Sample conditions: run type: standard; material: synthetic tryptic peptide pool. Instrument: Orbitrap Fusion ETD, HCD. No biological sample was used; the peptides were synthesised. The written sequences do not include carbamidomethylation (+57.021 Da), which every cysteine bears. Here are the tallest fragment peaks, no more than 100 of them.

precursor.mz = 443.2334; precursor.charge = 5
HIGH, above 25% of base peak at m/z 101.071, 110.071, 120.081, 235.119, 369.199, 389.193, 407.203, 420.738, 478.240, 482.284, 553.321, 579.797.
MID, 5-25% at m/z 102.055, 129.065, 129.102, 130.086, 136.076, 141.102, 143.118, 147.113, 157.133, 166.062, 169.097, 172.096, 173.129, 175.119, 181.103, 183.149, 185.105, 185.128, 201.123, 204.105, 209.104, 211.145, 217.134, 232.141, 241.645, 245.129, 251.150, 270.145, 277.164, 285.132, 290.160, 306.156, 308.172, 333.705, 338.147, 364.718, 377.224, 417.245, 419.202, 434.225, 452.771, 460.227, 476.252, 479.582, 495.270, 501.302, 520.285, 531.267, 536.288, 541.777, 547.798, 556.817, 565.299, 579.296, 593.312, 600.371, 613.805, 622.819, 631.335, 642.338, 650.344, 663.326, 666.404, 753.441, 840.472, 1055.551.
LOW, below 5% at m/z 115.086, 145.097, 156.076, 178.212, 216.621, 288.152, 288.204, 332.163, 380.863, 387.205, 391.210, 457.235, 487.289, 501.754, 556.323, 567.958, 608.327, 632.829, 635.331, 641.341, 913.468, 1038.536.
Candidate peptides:
#1 PHATAQGLHPFSQSSLALHGR - 99%
Molecular formula: C97H150N32O28
Theoretical neutral mass: 2211.1297 Da
Error: +0.4 ppm
Bonds covered: 18 of 20
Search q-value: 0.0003
Peptide ends: one end was not made by the enzyme
Fragment annotation: 101.071 Q immonium; 110.071 H immonium; 120.081 F immonium; 157.133 internal LA-28; 173.129 internal SL-28; 175.119 y1; 185.105 y3^2; 185.128 internal LA; 201.123 internal SL; 204.105 b4^2; 209.104 internal HA; 217.134 internal PF-28; 232.141 y2; 235.119 b2; 241.645 y4^2; 245.129 internal PF; 251.150 internal LH; 270.145 internal SSL-18; 277.164 y5^2; 288.152 internal SSL; 306.156 b3; 308.172 internal GLH; 332.163 b7^2; 333.705 y6^2; 369.199 y3; 377.224 y7^2; 389.193 b4-18; 407.203 b4; 420.738 y8^2; 457.235 b9^2; 460.227 b5-18; 476.252 y9-17^2; 478.240 b5; 479.582 y13^3; 482.284 y4; 495.270 internal LHPF; 536.288 y15^3; 553.321 y5; 579.296 b11^2; 613.805 b12-18^2; 622.819 b12^2; 635.331 a7; 641.341 y12-18^2; 650.344 y12^2; 663.326 b7; 666.404 y6; 753.441 y7; 840.472 y8; 913.468 b9; 1038.536 y10-17; 1055.551 y10